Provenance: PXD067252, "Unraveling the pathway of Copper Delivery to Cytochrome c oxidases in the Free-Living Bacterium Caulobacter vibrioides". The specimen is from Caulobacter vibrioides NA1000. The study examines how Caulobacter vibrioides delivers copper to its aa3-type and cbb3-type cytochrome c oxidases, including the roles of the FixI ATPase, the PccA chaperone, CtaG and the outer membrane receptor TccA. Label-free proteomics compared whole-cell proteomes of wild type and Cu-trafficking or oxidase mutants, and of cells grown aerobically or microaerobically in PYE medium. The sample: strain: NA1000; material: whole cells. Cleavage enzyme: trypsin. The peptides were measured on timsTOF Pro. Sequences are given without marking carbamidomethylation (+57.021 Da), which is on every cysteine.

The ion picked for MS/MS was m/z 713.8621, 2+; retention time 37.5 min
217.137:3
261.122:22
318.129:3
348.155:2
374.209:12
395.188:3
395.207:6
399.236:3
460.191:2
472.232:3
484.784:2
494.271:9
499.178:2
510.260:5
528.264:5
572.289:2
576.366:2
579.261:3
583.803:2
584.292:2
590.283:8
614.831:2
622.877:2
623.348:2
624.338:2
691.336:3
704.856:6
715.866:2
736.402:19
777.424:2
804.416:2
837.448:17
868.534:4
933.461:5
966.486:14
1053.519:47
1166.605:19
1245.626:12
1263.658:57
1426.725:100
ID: M[+15.9949]LLNNVDHADLR
Est. probability: 0.60
Also possible: n/a
Labelled peaks:
1053.519 → y9
1166.605 → y10
583.803 → y10++
261.122 → b2
374.209 → b3
584.292 → b5-H2O
704.856 → parent-H2O++
1426.725 → parent